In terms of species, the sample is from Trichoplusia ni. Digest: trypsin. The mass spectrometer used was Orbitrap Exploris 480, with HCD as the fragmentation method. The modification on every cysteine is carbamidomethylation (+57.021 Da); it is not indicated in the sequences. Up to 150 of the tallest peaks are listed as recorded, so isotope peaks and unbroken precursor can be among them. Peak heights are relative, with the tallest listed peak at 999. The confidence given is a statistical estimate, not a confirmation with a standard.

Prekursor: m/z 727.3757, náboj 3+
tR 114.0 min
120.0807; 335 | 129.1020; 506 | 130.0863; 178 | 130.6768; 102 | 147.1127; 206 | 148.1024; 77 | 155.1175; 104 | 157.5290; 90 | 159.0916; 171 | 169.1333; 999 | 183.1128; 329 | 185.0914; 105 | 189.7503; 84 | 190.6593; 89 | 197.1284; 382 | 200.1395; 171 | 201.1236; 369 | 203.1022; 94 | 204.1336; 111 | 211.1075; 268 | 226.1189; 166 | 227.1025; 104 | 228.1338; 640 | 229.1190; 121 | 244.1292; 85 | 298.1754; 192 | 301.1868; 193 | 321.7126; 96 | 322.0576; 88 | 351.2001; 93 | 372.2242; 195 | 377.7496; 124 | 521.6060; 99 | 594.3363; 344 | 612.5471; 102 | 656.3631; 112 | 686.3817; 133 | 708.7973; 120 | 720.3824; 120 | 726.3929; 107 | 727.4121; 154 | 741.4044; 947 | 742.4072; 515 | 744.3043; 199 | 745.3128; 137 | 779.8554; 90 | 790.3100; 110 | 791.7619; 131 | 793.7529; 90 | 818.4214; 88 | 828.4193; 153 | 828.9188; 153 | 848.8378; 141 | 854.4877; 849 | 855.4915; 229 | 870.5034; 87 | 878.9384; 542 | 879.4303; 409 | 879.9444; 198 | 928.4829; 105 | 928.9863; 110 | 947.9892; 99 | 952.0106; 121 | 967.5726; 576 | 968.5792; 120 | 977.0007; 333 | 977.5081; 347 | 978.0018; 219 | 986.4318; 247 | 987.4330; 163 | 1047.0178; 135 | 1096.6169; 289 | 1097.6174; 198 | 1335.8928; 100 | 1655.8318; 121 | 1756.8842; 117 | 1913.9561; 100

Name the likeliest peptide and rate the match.
1. LNPVTTDDDLEIIFSRFGK, almost certain

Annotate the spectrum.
[(147.1127, "y_1+"), (204.1336, "y_2+"), (351.2001, "y_3+"), (594.3363, "y_5+"), (741.4044, "y_6+"), (854.4877, "y_7+"), (967.5726, "y_8+"), (1096.6169, "y_9+"), (720.3824, "y_12++"), (1655.8318, "y_14+"), (828.4193, "y_14++"), (1756.8842, "y_15+"), (878.9384, "y_15++"), (928.4829, "y_16++"), (977.0007, "y_17++"), (228.1338, "b_2+"), (129.1020, "y_1-H2O+"), (130.0863, "y_1-NH3+"), (211.1075, "b_2-NH3+"), (200.1395, "a_2+"), (169.1333, "internal-PV-CO"), (183.1128, "internal-VT-H2O"), (185.0914, "internal-TT-H2O"), (197.1284, "internal-PV"), (201.1236, "internal-VT"), (203.1022, "internal-TT"), (229.1190, "internal-DL"), (298.1754, "internal-PVT"), (120.0807, "imm(F)"), (742.4072, "y_6+ isotope"), (828.9188, "y_14++ isotope"), (855.4915, "y_7+ isotope"), (928.9863, "y_16++ isotope"), (968.5792, "y_8+ isotope"), (977.5081, "y_17++ isotope"), (978.0018, "y_17++ 2nd isotope"), (1097.6174, "y_9+ isotope")]